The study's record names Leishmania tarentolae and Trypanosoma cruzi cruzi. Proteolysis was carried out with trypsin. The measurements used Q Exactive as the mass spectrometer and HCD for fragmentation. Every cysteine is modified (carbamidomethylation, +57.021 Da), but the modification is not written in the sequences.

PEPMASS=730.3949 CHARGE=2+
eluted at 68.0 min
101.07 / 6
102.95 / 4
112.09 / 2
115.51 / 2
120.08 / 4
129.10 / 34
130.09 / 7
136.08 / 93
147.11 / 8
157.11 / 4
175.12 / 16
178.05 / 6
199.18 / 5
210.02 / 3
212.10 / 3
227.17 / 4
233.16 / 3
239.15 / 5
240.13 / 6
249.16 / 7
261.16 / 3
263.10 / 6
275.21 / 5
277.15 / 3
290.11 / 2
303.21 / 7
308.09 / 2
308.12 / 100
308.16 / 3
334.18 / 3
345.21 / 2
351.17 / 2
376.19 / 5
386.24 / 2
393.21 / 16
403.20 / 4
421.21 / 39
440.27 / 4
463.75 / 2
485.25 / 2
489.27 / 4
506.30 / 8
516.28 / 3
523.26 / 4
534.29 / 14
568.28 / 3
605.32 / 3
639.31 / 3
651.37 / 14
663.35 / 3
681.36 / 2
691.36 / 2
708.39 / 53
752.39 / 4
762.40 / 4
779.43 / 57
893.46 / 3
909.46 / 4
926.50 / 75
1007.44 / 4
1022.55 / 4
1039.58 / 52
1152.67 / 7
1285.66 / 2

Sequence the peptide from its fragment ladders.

Precursor (2+) at m/z 730.3949: neutral mass 1458.775 Da.

Series: y; read from: C-terminus; start: water plus a proton (19.018):
y1 175.12: +156.10 = R
y2 303.21: +128.09 = K
y3 440.27: +137.06 = H
y5 651.37: +211.10 = a gap that could be N + P
y6 708.39: +57.02 = G
y7 779.43: +71.04 = A
y8 926.50: +147.07 = F
y9 1039.58: +113.08 = L/I
y10 1152.67: +113.09 = L/I
End of the y ladder to MH+: 307.11 = a gap that could be C(+57.02) + F

b series, read from the N-terminus, starting from a proton (1.007):
b 308.12: +307.11 = a gap that could be C(+57.02) + F
b 421.21: +113.09 = L/I
b 534.29: +113.08 = L/I
b 681.36: +147.07 = F
b 1285.66: +604.30 = a gap of unknown composition
Final b -> MH+ less water: 156.11 = R

Putting the steps together: [307.11 Da]LLFAG[211.10 Da]HKR. This is not a full sequence. L = Leu or Ile.

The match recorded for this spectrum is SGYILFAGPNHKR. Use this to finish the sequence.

Gap 307.11 -> SGY (307.117)
Gap 211.10 -> PN (211.096)
Its calculated mass is 1458.773 Da, and the precursor gives 1458.775.

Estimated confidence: 99%
Matched peaks: [(112.09, "imm R-NH3"), (120.08, "imm F"), (136.08, "imm Y"), (157.11, "y1-H2O"), (175.12, "y1"), (199.18, "internal IL-CO"), (212.10, "internal PN"), (227.17, "internal IL"), (233.16, "internal LF-CO"), (249.16, "internal YI-CO"), (261.16, "internal LF"), (277.15, "internal YI"), (290.11, "b3-H2O"), (303.21, "y2"), (308.12, "b3"), (334.18, "internal GYI"), (393.21, "a4"), (403.20, "b4-H2O"), (421.21, "b4"), (440.27, "y3"), (463.75, "y8++"), (506.30, "a5"), (516.28, "b5-H2O"), (534.29, "b5"), (651.37, "y5"), (663.35, "b6-H2O"), (681.36, "b6"), (691.36, "y6-NH3"), (708.39, "y6"), (762.40, "y7-NH3"), (779.43, "y7"), (909.46, "y8-NH3"), (926.50, "y8"), (1022.55, "y9-NH3"), (1039.58, "y9"), (1152.67, "y10"), (1285.66, "b12")]